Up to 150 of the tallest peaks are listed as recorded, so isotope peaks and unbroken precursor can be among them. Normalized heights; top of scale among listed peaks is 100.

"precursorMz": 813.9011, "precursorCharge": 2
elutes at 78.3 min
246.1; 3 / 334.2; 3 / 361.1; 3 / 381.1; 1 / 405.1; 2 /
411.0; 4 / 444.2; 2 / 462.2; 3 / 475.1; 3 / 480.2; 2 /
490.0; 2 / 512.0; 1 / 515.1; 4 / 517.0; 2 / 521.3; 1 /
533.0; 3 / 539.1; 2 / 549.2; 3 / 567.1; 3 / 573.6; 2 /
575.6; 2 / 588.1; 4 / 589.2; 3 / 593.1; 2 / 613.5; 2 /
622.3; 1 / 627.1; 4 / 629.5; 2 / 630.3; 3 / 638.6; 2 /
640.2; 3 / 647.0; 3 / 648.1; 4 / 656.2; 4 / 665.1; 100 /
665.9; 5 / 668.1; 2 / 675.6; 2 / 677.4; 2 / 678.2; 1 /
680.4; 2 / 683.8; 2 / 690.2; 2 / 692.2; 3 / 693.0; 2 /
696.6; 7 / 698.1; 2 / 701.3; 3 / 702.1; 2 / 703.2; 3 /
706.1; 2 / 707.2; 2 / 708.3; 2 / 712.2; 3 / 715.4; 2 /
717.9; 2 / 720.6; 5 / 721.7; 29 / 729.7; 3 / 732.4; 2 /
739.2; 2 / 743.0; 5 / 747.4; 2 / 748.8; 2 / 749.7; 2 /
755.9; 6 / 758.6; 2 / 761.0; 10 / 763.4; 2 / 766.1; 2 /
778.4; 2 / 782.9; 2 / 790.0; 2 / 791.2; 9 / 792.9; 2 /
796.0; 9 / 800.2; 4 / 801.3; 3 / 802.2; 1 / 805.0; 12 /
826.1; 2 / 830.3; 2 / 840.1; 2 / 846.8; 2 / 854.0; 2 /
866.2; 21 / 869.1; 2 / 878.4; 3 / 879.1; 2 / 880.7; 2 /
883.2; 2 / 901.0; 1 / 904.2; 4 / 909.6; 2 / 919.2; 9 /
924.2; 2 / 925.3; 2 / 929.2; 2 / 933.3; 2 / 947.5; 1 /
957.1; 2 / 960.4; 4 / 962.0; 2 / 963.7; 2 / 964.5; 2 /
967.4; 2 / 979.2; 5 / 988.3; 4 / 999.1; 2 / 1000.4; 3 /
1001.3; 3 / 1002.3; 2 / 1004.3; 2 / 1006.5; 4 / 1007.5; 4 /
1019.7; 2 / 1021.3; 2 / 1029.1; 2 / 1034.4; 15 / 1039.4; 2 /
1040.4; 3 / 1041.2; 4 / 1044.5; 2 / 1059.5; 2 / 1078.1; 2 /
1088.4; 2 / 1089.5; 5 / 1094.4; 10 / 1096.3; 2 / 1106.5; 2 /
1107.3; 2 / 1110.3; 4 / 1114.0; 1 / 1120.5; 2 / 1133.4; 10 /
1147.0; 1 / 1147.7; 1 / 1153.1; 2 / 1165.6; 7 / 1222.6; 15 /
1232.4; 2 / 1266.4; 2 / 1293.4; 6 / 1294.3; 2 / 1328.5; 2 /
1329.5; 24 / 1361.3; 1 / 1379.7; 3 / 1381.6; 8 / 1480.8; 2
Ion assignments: 490.0 (y3), 627.1 (y4), 665.1 (y10^2+), 708.3 (b7), 721.7 (y11^2+), 805.0 (p-H2O^2+), 919.2 (y6), 1000.4 (b9), 1034.4 (y7), 1133.4 (y8), 1329.5 (y10)
Candidate: ALLPVVDYEHC[Nethylmaleimide]SR
P(correct): 0.99
Calculated mass: 1625.7872 Da
Intensity explained: 34%
Bond coverage: 7 of 12
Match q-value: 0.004
Observed mass: 1625.788 Da
Specificity: one end was not made by the enzyme
Residues whose order the peaks leave open: A1-L2, P4-V5, Y8-E9, C11-R13

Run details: Proteolysis was carried out with trypsin. Setup: Orbitrap Fusion Lumos, CID. Low-resolution MS/MS; allow 0.5 m/z on fragment masses.